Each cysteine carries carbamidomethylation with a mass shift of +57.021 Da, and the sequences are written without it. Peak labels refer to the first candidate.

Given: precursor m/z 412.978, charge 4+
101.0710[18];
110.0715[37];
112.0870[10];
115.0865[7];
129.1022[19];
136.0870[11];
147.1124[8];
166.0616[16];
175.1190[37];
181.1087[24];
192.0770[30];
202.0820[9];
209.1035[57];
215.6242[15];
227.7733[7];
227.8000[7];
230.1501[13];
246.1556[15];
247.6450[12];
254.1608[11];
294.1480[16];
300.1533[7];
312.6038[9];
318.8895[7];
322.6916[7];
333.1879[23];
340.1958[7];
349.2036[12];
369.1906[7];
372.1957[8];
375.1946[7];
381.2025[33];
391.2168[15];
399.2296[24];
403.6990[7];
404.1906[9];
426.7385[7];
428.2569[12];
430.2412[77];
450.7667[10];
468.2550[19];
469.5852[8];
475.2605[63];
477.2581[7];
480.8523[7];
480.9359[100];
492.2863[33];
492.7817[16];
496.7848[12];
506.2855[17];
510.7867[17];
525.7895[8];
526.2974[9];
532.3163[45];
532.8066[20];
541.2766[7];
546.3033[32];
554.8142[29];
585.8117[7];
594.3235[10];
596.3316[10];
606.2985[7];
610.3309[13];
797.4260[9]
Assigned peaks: 175.1190: y1 +R, 246.1556: y2 +A, 333.1879: y3 +S, 430.2412: y4 +P, 215.6242: y4^2, 797.4260: y8, 525.7895: y10^2 +PR, 594.3235: y11^2 +H, 480.9359: y13^3 +PR, 209.1035: b2 +AH, 426.7385: b7^2, 475.2605: b8^2 +P, 510.7867: b9^2 +A, 546.3033: b10^2 +A, 610.3309: b11^2 +Q, 541.2766: y5-17, 585.8117: y11-17^2, 181.1087: a2, 254.1608: internal PR, 391.2168: internal HPR, 101.0710: imm. Q, 110.0715: imm. H, 112.0870: imm. R-17
Suggested sequence: AHPRHPRPAAQPSAR (prob. 0.99)
Chemical formula: C70H113N29O18; Calculated mass: 1647.8818 Da; Matched intensity: 52%; Bond coverage: 11 of 14; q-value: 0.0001; Species: Mus musculus

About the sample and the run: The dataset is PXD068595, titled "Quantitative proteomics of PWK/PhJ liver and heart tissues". In terms of species, the sample is from Mus musculus. Sample conditions: strain: PWK/PhJ; material: heart. Cleavage enzyme: trypsin. The instrument was Orbitrap Exploris 480, and the fragmentation method was HCD.